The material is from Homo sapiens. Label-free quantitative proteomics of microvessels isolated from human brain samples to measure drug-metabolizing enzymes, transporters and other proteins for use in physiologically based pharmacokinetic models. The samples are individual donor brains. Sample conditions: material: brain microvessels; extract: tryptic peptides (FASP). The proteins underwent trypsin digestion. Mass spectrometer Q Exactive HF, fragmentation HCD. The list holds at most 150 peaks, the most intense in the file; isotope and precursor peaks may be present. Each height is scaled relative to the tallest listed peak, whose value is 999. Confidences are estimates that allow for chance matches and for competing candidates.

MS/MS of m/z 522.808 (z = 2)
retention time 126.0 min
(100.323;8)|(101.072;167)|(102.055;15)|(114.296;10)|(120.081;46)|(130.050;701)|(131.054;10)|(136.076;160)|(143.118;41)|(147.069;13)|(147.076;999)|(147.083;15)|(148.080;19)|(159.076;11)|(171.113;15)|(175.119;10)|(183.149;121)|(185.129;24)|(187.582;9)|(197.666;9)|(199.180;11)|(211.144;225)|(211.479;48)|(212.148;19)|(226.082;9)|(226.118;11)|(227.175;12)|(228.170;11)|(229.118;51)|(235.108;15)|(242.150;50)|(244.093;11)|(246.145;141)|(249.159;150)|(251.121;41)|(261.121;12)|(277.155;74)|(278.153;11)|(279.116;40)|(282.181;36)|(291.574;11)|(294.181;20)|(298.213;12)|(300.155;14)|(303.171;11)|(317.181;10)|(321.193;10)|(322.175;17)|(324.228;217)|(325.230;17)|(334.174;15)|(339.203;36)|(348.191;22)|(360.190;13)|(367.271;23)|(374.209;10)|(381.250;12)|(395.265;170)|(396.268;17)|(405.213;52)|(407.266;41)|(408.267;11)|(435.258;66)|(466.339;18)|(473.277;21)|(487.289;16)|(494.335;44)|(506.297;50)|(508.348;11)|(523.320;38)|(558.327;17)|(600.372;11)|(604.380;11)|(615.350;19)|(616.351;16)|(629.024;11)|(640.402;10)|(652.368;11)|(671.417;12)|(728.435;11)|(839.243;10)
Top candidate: YLQPLLAVQ
ID confidence: high
Other contenders: n/a
Modifications: none
Explained intensity: 80%
Cleavages seen: 6 of 8
Protein: Sodium/potassium-transporting ATPase subunit beta-1 (ATP1B1, P05026)
Residues: 254-262
Taxon: Homo sapiens
Cleavage: one end was not made by the enzyme
Interpreted peaks: [(101.072, "imm. Q"), (130.050, "y1-NH3"), (131.054, "y1-NH3 isotope"), (136.076, "imm. Y"), (143.118, "int(AV-CO)"), (147.076, "y1"), (148.080, "y1 isotope"), (171.113, "int(AV)"), (183.149, "int(PL-CO)"), (185.129, "int(LA)"), (199.180, "int(LL-CO)"), (211.144, "int(PL)"), (212.148, "int(PL) isotope"), (226.118, "int(QP)"), (227.175, "int(LL)"), (229.118, "y2-NH3"), (242.150, "int(LQ)"), (246.145, "y2"), (249.159, "a2"), (277.155, "b2"), (298.213, "int(LLA)"), (300.155, "y3-NH3"), (317.181, "y3"), (324.228, "int(PLL)"), (325.230, "int(PLL) isotope"), (339.203, "int(LQP)"), (395.265, "int(PLLA)"), (396.268, "int(PLLA) isotope"), (405.213, "b3"), (494.335, "int(PLLAV)"), (615.350, "b5"), (640.402, "y6"), (728.435, "b6")]